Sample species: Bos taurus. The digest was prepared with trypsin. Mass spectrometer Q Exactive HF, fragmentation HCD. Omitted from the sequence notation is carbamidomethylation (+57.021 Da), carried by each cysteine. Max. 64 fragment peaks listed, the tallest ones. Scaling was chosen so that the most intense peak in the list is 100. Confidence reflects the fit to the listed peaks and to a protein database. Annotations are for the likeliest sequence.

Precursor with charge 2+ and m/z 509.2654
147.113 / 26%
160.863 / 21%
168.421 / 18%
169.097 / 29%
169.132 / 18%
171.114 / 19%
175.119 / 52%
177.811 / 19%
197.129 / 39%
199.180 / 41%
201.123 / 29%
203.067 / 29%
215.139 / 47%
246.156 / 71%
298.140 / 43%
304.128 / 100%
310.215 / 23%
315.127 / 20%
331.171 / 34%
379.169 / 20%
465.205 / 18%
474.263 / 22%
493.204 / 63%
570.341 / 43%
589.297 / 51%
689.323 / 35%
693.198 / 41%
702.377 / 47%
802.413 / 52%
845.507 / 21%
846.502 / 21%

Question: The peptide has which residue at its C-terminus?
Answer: Residue: arginine (R).

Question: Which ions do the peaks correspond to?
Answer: y1 (175.119); b2 (203.067); y2 (246.156); b3-H2O (298.140); y4 (474.263); y5 (589.297); y6 (702.377)

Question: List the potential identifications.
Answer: DSLLDLDAR
Reliability: 99%

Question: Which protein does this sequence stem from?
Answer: Paternally-expressed gene 3 protein (PEG3, Q6H236), residues 210 to 218.

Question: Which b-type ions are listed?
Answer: b2.

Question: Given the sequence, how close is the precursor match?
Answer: Taking 509.2642 as the calculated m/z, the error equals +2.4 ppm.